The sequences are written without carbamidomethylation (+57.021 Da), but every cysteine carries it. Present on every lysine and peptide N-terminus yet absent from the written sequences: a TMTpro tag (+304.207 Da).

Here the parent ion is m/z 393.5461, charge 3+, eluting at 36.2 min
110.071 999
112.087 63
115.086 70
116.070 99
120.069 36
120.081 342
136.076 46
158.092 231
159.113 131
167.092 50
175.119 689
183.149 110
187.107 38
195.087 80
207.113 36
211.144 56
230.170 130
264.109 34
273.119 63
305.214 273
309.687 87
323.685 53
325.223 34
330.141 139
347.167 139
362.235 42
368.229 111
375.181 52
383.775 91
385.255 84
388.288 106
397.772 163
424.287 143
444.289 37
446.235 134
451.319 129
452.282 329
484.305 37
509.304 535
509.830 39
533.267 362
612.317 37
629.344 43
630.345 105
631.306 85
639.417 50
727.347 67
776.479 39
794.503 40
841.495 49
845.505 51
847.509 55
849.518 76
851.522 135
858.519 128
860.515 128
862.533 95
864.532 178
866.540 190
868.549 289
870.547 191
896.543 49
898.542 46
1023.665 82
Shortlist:
1. FGHSVGDR, near certain
Mods: only the fixed ones
Chemical formula: C45[13C]7H80N14[15N]2O15
Monoisotopic mass: 1177.6165 Da
Intensity explained: 56%
Source protein: Inter-alpha-trypsin inhibitor heavy chain H4 (ITIH4, Q3T052)
Protein's organism: Bos taurus
Order not shown by the fragments: G6-D7
Assigned peaks:
110.071  immonium H
112.087  immonium R-NH3
120.081  immonium F
158.092  y1-NH3
159.113  internal SV-CO
167.092  internal GH-CO
175.119  y1
187.107  internal SV
195.087  internal GH
273.119  y2-NH3
305.214  intact tag
323.685  b3 2+
330.141  y3-NH3
347.167  y3
424.287  a1
446.235  y4
452.282  b1
509.304  b2
533.267  y5
727.347  y7

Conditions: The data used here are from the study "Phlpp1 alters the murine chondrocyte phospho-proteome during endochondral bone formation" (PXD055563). Sample origin: Mus musculus. Sample details: material: chondrocytes; extract: total protein (unenriched); fraction: 04. Protease used: trypsin. MS used: Orbitrap Fusion Lumos.